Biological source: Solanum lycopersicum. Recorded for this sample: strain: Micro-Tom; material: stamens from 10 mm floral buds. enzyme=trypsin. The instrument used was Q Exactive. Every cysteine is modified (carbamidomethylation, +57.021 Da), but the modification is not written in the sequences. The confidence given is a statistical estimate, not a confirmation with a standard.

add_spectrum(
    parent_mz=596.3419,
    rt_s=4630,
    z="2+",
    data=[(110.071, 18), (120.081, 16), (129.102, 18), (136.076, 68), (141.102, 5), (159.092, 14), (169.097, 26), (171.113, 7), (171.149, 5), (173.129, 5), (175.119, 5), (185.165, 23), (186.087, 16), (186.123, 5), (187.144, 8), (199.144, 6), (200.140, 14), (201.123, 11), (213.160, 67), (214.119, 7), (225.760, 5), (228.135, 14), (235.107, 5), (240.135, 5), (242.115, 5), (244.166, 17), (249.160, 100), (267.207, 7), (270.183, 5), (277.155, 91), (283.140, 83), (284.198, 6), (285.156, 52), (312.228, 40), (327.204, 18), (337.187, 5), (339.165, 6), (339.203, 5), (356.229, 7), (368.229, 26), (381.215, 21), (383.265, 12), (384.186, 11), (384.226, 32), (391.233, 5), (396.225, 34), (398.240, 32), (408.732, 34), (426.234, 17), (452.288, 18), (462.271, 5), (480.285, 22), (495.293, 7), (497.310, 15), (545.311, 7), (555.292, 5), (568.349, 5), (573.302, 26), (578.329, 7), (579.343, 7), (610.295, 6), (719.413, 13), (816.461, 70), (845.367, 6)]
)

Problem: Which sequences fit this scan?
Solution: LYVPGSLAFPK
Reliability: near certain
Lower-ranked matches: none in contention

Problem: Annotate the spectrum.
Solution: y2 +PK = 244.166; y3 +F = 391.233; y4 +A = 462.271; y7 +GSL = 719.413; y8 +P = 816.461; y8^2 = 408.732; b2 +LY = 277.155; y1-H2O = 129.102; a2 = 249.160; int(PGS) = 242.115; int(PGSLA) = 426.234; int(PGSLAF) = 573.302; F immonium = 120.081; Y immonium = 136.076

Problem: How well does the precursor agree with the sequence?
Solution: Referenced to the computed m/z of 596.3422, the error is -0.6 ppm.

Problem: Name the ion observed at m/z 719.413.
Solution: The peak at m/z 719.413 is y7: the last 7 residues (GSLAFPK), charge 1+.

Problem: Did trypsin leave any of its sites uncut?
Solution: Zero missed sites.

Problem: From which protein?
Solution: peptidylprolyl isomerase (FKBP16-3, A0A3Q7G1J0), residues 191 to 201.